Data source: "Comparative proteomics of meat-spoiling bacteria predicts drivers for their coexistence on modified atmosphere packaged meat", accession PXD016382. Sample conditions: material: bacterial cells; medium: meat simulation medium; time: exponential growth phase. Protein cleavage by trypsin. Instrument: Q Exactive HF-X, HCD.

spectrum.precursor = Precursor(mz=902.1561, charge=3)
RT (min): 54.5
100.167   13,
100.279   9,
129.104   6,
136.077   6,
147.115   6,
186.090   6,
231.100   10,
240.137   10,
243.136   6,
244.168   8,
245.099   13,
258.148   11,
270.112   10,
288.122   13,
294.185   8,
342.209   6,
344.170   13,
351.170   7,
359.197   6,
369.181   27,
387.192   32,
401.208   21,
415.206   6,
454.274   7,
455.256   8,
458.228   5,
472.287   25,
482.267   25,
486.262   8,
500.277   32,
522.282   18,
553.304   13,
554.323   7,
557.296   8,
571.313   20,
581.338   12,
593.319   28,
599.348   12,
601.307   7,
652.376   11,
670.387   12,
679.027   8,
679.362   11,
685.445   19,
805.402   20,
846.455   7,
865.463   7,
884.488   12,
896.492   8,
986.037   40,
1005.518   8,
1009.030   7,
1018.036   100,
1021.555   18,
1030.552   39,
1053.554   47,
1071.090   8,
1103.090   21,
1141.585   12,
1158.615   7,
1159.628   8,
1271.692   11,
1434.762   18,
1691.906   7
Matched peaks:
- 147.115: y1 +K
- 294.185: y2 +F
- 522.282: y4 +PM
- 593.319: y5 +A
- 805.402: y7 +PD
- 1030.552: y9 +PK
- 1158.615: y10 +Q
- 1271.692: y11 +L
- 1434.762: y12 +Y
- 1691.906: y15 +GTV
- 846.455: y15^2
- 1018.036: y18^2 +PM[Oxidation]V
- 1053.554: y19^2 +A
- 1103.090: y20^2 +V
- 1159.628: y21^2 +I
- 258.148: b3 +VGT
- 387.192: b4 +E
- 500.277: b5 +I
- 599.348: b6 +V
- 670.387: b7 +A
- 1141.585: y10-NH3
- 986.037: y18-CH4SO^2
- 1009.030: y18-H2O^2
- 1021.555: y19-CH4SO^2
- 1071.090: y20-CH4SO^2
- 240.137: b3-H2O
- 369.181: b4-H2O
- 482.267: b5-H2O
- 581.338: b6-H2O
- 652.376: b7-H2O
- 129.104: a2
- 359.197: a4
- 231.100: internal TE
- 243.136: internal EI
- 245.099: internal PM[Oxidation]
- 270.112: internal GTE-H2O
- 288.122: internal GTE
- 342.209: internal EIV
- 344.170: internal PM[Oxidation]V
- 401.208: internal GTEI
- 415.206: internal VAPM[Oxidation]
- 601.307: internal PM[Oxidation]VGTV
- 136.077: imm(Y)
Peptide candidates:
1) VGTEIVAPM[Oxidation]VGTVYLQPKPDAPMFK | 99%
Modified residues: oxidation on M9
Monoisotopic mass: 2703.4016 Da
Precursor error: +16.6 ppm
Intensity explained: 77%
Bonds covered: 15 of 24
Protein match: Biotin carboxyl carrier protein of acetyl-CoA carboxylase (accB, A0A9Q3SWC7)